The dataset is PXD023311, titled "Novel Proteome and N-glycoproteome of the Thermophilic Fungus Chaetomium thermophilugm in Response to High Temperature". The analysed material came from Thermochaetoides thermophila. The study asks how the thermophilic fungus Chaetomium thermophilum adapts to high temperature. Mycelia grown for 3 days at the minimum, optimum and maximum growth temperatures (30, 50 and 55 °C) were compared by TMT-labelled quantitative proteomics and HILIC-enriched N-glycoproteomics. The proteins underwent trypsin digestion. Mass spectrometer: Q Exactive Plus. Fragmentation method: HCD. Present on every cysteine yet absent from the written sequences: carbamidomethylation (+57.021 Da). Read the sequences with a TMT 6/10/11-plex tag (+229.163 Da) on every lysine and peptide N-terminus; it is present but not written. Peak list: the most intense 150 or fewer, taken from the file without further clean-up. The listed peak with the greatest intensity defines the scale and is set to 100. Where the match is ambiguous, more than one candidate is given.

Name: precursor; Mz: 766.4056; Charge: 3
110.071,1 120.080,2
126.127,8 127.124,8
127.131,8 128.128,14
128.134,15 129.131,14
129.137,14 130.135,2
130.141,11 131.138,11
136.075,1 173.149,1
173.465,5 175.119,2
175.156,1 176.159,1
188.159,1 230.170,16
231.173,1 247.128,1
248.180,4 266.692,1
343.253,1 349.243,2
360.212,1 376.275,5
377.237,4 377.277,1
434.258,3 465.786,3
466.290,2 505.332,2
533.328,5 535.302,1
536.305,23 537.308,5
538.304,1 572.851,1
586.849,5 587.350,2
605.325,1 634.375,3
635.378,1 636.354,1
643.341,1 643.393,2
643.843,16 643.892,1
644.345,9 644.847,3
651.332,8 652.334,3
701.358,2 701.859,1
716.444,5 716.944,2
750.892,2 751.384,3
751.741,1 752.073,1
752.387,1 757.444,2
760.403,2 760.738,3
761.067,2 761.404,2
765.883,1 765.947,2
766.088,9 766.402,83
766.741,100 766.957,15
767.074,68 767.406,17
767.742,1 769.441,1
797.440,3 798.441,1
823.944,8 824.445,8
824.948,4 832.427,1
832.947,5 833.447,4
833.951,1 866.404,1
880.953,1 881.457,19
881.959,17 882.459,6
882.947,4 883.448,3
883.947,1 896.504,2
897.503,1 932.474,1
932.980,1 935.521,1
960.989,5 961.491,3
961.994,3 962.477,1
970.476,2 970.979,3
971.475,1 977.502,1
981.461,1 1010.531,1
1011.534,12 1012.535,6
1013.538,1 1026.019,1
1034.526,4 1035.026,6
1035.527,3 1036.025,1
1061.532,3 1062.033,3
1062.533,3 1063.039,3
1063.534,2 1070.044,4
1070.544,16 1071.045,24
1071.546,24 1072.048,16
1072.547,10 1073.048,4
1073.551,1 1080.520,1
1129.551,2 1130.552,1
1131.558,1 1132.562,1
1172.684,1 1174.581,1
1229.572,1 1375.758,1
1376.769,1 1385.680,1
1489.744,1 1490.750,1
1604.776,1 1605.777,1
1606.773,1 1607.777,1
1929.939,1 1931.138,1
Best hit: FGVTYVDYKDN(+0.98)CK 0.99
Modifications: deamidation on N11 | Precursor mass error: -3.0 ppm | Cleavages seen: 10 of 12 | Source protein: beta-glucosidase (CTHT_0070390, G0SHK8) | Position in protein: 443-455 | Order taken from the database: Y8-D10
Interpreted peaks: 766.741 precursor+++ isotope | 766.402 precursor+++ | 767.074 precursor+++ 2nd isotope | 536.305 y2 | 881.457 b11++ | 767.406 precursor+++ 3rd isotope | 881.959 b11++ isotope | 230.170 whole tag | 643.843 y6++ | 128.134 reporter | 129.137 reporter | 129.131 reporter | 128.128 reporter | 1011.534 b7 | 130.141 reporter | 131.138 reporter | 644.345 y6++ isotope | 127.124 reporter | 823.944 b10++ | 651.332 y3 | 127.131 reporter | 824.445 b10++ isotope | 126.127 reporter | 882.459 b11++ 2nd isotope | 1012.535 b7 isotope | 537.308 y2 isotope | 376.275 y1 | 960.989 y12++ | 533.328 b3 | 377.237 b1 | 882.947 y10++ | 824.948 b10++ 2nd isotope | 883.448 y10++ isotope | 961.491 y12++ isotope | 652.334 y3 isotope | 644.847 y6++ 2nd isotope | 751.384 internal-DYKD | 634.375 b4 | 797.440 b5 | 961.994 y12++ 2nd isotope | 760.738 precursor-H2O+++ isotope | 434.258 b2 | 761.067 precursor-H2O+++ 2nd isotope | 505.332 a3 | 760.403 precursor-H2O+++ | 349.243 a1 | 701.358 y7++ | 761.404 precursor-H2O+++ 3rd isotope | 896.504 b6 | 130.135 reporter | 750.892 y8++ | 120.080 imm F | 1013.538 b7 2nd isotope | 883.947 y10++ 2nd isotope | 832.427 y9++ | 231.173 whole tag isotope | 136.075 imm Y | 701.859 y7++ isotope | 752.387 internal-DYKD isotope | 635.378 b4 isotope | 798.441 b5 isotope | 932.474 y11++ | 932.980 y11++ isotope | 636.354 internal-DYK | 897.503 b6 isotope | 769.441 a5 | 377.277 y1 isotope